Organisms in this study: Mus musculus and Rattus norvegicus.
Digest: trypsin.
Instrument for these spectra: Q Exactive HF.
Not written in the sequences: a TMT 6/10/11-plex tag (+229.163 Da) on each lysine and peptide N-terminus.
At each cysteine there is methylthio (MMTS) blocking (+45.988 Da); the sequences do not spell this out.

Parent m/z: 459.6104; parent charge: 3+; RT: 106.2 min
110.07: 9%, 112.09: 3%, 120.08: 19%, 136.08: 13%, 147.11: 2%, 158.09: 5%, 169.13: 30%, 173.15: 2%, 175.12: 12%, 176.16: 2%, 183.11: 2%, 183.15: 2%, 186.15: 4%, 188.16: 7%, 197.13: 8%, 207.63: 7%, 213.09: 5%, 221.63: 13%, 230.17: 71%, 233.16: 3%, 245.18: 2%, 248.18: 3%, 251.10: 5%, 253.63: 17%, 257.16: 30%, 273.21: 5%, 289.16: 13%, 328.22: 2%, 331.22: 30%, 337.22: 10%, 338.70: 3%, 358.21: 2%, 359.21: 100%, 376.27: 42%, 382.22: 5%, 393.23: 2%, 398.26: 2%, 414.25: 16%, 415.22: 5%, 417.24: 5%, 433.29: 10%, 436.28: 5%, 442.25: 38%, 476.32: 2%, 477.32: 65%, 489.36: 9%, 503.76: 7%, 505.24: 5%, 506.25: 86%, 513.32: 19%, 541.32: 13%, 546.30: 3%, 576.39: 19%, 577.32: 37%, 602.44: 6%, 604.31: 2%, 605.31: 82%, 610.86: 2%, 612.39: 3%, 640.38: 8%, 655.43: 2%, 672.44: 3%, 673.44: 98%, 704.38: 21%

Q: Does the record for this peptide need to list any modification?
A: Yes. The peptide carries the following: oxidation on M2.

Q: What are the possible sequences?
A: EM[+15.9949]VVPVTK
Estimated probability: 0.99
Other candidates: none in contention

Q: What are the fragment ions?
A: 169.13 -> int. VP-CO, 197.13 -> int. VP, 230.17 -> intact tag, 328.22 -> y4-H2O++, 331.22 -> a1, 337.22 -> y4++, 359.21 -> b1, 376.27 -> y1, 442.25 -> b2-CH4SO, 477.32 -> y2, 506.25 -> b2, 541.32 -> b3-CH4SO, 576.39 -> y3, 577.32 -> a3, 605.31 -> b3, 640.38 -> b4-CH4SO, 655.43 -> y4-H2O, 673.44 -> y4, 704.38 -> b4

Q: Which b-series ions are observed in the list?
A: b1, b2, b3 and b4.

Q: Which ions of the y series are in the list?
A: y1, y2, y3 and y4.

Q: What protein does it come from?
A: Echinoderm microtubule-associated protein-like 1 (Eml1, Q4V8C3, Rattus norvegicus), residues 120 to 127.